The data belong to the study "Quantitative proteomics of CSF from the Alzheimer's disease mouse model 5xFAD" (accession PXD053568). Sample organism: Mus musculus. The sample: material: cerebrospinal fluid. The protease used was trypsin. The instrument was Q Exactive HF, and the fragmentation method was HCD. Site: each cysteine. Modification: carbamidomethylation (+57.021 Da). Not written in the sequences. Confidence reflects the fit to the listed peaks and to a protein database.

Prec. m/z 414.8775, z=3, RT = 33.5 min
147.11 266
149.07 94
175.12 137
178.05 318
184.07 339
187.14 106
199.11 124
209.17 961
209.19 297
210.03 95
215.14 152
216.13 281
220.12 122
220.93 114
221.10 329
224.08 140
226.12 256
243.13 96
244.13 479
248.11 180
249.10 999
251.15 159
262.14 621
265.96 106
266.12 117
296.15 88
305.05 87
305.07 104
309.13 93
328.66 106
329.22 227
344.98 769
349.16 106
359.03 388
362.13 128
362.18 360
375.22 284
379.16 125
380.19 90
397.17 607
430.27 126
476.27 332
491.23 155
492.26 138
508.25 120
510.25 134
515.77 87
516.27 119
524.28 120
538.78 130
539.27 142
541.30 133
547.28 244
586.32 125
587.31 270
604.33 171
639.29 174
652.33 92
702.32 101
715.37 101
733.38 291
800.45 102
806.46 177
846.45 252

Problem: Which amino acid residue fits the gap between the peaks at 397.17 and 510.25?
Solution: The separation is 113.08, consistent with leucine or isoleucine (L/I) at residue mass 113.08.

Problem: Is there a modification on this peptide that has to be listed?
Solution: Yes, record deamidation on N9.

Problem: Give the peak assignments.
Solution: y1 at 147.11 | y2-H2O at 244.13 | y2 at 262.14 | int(HLE-H2O) at 362.18 | y3 at 375.22 | b3-H2O at 379.16 | int(HLE) at 380.19 | b3 at 397.17 | y4 at 476.27 | y8++ at 492.26 | int(QHLE) at 508.25 | b4 at 510.25 | y9-H2O++ at 547.28 | y5-H2O at 586.32 | y5-NH3 at 587.31 | y5 at 604.33 | b5 at 639.29 | y6-H2O at 715.37 | y6 at 733.38 | y7 at 846.45

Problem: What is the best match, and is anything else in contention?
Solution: MQHLEQTLN[Deamidated]K (high)

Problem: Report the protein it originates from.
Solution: Alpha-1-antitrypsin 1-2 (Serpina1b, P22599), residues 278 to 287 (other genes whose proteins hold it: 2).

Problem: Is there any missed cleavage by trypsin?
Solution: None were missed.

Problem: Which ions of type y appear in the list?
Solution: y1, y2, y3, y4, y5, y6, y7 and y8.